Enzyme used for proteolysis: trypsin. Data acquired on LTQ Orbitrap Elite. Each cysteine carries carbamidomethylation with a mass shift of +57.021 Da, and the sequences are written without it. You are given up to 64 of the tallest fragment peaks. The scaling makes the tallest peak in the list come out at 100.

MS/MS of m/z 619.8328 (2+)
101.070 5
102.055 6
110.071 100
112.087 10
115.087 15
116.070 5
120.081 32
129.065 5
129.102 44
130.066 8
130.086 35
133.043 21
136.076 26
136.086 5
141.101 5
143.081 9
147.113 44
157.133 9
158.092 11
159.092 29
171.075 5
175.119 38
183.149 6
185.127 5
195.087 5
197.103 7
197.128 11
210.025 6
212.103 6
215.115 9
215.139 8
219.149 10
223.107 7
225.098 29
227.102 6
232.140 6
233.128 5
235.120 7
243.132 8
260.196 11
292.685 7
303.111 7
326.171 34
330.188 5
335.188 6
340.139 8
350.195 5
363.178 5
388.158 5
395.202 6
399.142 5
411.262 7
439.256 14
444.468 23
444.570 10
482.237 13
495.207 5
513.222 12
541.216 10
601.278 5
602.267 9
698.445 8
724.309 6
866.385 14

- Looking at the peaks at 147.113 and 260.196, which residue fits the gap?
  Gap: 113.083 | Match: leucine or isoleucine (L/I) | Residue mass: 113.084

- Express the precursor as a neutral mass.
  1237.651 Da = 2 × (m/z − 1.00728).

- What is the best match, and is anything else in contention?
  {"AACTHPLDLIK": "99%"}

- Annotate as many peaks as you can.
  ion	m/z
immonium H	110.071
y1-H2O	129.102
y1	147.113
y1-NH3	130.086
int. PLD	326.171
immonium C(cam)	133.043
a2	115.087
b8	866.385
int. PLDL	439.256
a5	513.222
y2	260.196
b5	541.216
b2	143.081
y6	698.445
y5-NH3²⁺	292.685
b3	303.111
int. CTH	399.142

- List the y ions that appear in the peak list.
  y1, y2 and y6.

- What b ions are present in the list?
  b2, b3, b5 and b8.

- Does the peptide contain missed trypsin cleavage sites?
  No.

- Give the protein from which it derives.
  Uncharacterized protein (CSKR_114464, A0A419PJQ9, Clonorchis sinensis), residues 94 to 104; the same sequence is also encoded elsewhere (other genes: 1).